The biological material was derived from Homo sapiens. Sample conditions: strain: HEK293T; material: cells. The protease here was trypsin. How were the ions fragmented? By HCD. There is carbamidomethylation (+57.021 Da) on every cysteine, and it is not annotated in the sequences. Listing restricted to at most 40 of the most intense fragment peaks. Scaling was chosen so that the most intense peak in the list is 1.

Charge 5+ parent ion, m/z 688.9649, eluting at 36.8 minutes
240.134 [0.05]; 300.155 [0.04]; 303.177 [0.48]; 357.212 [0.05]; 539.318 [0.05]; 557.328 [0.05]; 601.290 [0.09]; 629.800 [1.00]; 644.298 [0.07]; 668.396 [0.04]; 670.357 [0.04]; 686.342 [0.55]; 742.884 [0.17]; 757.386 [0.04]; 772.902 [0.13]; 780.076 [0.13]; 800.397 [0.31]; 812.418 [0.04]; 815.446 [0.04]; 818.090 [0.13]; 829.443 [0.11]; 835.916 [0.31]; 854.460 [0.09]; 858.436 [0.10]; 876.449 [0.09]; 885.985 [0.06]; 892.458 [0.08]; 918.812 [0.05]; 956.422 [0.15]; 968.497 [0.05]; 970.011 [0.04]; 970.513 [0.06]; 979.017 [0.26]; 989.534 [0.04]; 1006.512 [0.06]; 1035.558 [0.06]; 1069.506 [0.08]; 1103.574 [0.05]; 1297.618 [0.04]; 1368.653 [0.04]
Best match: EKVTVMSTINPTKDLLADLIGCQRLPEDQR
Match confidence: 99%
Theoretical neutral mass: 3439.7803 Da; Mass error: +2.3 ppm; Share of listed intensity explained: 89%; Backbone bonds with an ion: 17 of 29; Protein's organism: Homo sapiens; Observed mass: 3439.788 Da
Fragment matches: b2-H2O = 240.134 | internal LAD = 300.155 | y2 = 303.177 | b3 = 357.212 | b5-H2O = 539.318 | b5 = 557.328 | y9^2+ = 601.290 | y10^2+ = 629.800 | y5 = 644.298 | internal PTKDLL = 668.396 | b6-H2O = 670.357 | y11^2+ = 686.342 | y12^2+ = 742.884 | y6 = 757.386 | b14^2+ = 772.902 | y20^3+ = 780.076 | y13^2+ = 800.397 | y21^3+ = 818.090 | b15^2+ = 829.443 | y14^2+ = 835.916 | b8-H2O = 858.436 | b8 = 876.449 | b16^2+ = 885.985 | y15^2+ = 892.458 | b18-H2O^2+ = 970.011 | b18-NH3^2+ = 970.513 | b18^2+ = 979.017 | b9 = 989.534 | y17^2+ = 1006.512 | b19^2+ = 1035.558 | b10 = 1103.574